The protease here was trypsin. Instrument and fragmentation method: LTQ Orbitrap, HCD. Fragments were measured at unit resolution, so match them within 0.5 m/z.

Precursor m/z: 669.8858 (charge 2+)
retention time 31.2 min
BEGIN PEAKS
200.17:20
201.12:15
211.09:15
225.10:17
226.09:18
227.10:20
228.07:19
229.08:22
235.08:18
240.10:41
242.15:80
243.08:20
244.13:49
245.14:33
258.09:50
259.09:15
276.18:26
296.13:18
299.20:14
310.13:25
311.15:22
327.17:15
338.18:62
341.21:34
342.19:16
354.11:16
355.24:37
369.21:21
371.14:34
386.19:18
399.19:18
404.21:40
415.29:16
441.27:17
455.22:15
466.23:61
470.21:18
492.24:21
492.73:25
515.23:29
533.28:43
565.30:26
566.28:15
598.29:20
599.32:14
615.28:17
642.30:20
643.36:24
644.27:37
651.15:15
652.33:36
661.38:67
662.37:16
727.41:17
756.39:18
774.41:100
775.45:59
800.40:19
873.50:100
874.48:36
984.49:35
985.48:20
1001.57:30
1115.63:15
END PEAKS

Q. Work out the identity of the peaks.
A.
276.18,y2 +EK
404.21,y3 +K
533.28,y4 +E
774.41,y6 +IQ
873.50,y7 +V
1001.57,y8 +Q
225.10,b2 +[Gln->pyro-Glu]-QL
338.18,b3 +L
466.23,b4 +Q
565.30,b5 +V
386.19,y3-H2O
515.23,y4-H2O
643.36,y5-H2O
756.39,y6-H2O
310.13,a3
775.45,y6 iso1
874.48,y7 iso1

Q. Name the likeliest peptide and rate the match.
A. [Gln->pyro-Glu]-QLLQVIQEKEK [secure, 99%]

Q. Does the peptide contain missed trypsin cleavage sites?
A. Yes; the enzyme missed 1, after K9.

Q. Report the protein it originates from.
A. ESF1 homolog (ESF1, Q9H501), residues 584 to 594.

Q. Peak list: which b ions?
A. b2, b3, b4 and b5.